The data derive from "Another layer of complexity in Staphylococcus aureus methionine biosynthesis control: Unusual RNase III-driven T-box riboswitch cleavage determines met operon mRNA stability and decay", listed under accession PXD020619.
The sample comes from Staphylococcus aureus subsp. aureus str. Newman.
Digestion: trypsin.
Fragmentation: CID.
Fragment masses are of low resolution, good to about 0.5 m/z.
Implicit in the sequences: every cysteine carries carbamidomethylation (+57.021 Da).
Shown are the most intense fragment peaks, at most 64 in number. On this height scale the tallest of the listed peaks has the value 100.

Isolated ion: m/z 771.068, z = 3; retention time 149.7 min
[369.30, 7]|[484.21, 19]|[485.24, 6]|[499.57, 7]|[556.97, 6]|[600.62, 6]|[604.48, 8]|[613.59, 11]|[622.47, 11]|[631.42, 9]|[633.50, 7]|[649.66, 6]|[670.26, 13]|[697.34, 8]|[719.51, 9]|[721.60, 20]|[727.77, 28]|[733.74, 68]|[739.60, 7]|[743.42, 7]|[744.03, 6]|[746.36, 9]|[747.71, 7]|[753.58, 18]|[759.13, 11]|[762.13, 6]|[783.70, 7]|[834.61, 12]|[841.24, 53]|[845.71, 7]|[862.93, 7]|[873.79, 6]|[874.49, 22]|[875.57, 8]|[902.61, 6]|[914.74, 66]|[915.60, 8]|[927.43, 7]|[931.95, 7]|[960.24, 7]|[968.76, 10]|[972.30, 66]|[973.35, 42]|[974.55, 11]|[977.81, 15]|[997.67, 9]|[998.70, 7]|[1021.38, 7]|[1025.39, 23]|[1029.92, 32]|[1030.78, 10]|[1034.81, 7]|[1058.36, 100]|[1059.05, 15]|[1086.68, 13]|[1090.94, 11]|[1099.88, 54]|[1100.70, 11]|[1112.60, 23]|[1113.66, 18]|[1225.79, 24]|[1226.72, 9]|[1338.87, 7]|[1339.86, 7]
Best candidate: [+26.0157]-LGGDDFDQVIIDYLVAEFKK (85%); or other (15%)
Calculated mass: 2310.1784 Da
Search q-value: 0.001
From protein: Chaperone protein DnaK (dnaK, A6QHC3)
Protein positions: 197-216
Taxon: Staphylococcus aureus
Observed mass: 2310.182 Da
Fragment annotation: y_5 622.47; y_6 721.60; y_7 834.61; y_8 997.67; y_8 2+ 499.57; y_9 1112.60; y_9 2+ 556.97; y_10 1225.79; y_10 2+ 613.59; y_11 1338.87; y_11 2+ 670.26; y_12 2+ 719.51; y_13 2+ 783.70; y_14 2+ 841.24; y_15 2+ 914.74; y_16 2+ 972.30; y_17 2+ 1029.92; y_18 2+ 1058.36; b_4 369.30; b_5 484.21; b_6 631.42; b_7 746.36; b_8 874.49; b_11 2+ 600.62; b_13 2+ 739.60; b_15 2+ 845.71; b_10 or y_19 2+ 1086.68; b_5 isotope 485.24; b_8 isotope 875.57; y_9 isotope 1113.66; y_10 isotope 1226.72